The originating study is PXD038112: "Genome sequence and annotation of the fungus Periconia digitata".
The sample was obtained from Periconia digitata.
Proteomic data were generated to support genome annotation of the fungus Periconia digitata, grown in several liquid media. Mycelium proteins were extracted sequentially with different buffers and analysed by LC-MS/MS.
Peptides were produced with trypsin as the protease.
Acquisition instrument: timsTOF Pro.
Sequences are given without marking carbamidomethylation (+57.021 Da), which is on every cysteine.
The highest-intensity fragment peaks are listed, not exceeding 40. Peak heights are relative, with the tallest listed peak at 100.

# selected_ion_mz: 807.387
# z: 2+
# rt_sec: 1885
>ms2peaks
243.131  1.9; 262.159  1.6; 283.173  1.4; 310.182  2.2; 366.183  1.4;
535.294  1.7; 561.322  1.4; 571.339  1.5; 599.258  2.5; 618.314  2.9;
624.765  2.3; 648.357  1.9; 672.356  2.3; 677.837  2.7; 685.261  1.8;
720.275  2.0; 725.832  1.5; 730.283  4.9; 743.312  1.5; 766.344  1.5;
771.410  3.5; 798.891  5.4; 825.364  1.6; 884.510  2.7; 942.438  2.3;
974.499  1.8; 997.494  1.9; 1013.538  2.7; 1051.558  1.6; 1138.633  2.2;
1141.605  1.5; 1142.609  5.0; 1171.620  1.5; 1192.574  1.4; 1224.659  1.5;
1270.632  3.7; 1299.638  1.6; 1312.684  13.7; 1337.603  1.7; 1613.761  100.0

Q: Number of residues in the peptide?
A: 14 amino acid residues.

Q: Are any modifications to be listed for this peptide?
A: No, there is none to report.

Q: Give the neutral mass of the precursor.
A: With 1.00728 as the proton mass, (m/z − 1.00728) × 2 = 1612.759 Da.

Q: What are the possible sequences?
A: DEVEQELVHLGSMK
Confidence in the match: high, 99%

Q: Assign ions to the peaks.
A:
535.294,y5+
672.356,y6+
725.832,b13-NH3++
730.283,b6+
771.410,y7+
798.891,prec-NH3++
825.364,b7-H2O+
884.510,y8+
942.438,b8+
1013.538,y9+
1141.605,y10+
1192.574,b10+
1270.632,y11+

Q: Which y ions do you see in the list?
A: y5, y6, y7, y8, y9, y10 and y11.

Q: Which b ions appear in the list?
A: b6, b8 and b10.